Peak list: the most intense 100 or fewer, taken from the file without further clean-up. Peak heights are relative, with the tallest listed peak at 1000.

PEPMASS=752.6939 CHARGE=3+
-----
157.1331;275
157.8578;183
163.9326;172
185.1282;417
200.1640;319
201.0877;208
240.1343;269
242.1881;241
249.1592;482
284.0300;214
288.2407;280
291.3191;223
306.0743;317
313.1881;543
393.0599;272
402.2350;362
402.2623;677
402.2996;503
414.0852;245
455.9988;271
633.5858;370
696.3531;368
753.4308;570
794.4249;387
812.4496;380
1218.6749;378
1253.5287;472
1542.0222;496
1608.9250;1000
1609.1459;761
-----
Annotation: 696.35 is y5 | 185.13 is b2 | 313.19 is b3 | 812.45 is b7 | 794.42 is b7-H2O | 157.13 is a2
Proposed sequence: IAQIKEEMEASNSEYEKEK
Confidence: 0.60

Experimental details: The biological material was derived from Schistosoma mansoni. Experimental condition: material: esophageal fragment of adult worm; time: adult, 45 days after mouse infection. The protein sample was treated with trypsin for digestion. The instrument was Q Exactive HF.